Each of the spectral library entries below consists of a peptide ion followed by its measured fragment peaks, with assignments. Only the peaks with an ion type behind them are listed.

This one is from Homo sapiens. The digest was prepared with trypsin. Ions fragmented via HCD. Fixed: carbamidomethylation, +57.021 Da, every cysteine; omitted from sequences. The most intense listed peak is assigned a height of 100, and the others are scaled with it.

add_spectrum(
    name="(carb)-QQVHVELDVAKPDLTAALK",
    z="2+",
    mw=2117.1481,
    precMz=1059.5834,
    mz_array=np.array([110.0712, 129.1024, 147.1131, 172.0718, 209.1402, 213.0872, 237.1344, 244.1296, 260.1969, 283.1057, 300.1306, 326.1721, 331.2342, 366.1778, 399.1999, 402.2722, 427.2198, 457.2306, 498.2558, 503.3190, 508.2611, 519.2330, 536.2584, 569.2933, 616.4045, 635.3277, 764.3671, 810.4792, 828.4837, 860.4881, 956.5798, 992.4762, 1027.6174, 1091.5515, 1126.6899, 1162.5829, 1241.7109, 1290.6804, 1354.7941, 1483.8409, 1582.9116, 1719.9570]),
    intensity_array=np.array([18, 16, 19, 15, 11, 13, 17, 11, 14, 12, 51, 17, 23, 9, 25, 18, 15, 11, 18, 18, 14, 14, 57, 28, 17, 26, 24, 11, 100, 21, 17, 15, 38, 14, 22, 21, 29, 11, 24, 35, 25, 19]),
    assignment=["H immonium", "y1-18", "y1", "b1", "int. VH-28", "int. PD", "int. VH", "int. TAA", "y2", "b2-17", "b2", "int. PDL", "y3", "int. HVE", "b3", "y4", "int. PDLT", "int. VELD", "int. PDLTA", "y5", "a4", "b4-17", "b4", "int. PDLTAA", "y6", "b5", "b6", "y8-18", "y8", "y16^2", "y9", "b8", "y10", "b9", "y11", "b10", "y12", "b11", "y13", "y14", "y15", "y16"]
)
Match confidence: 99%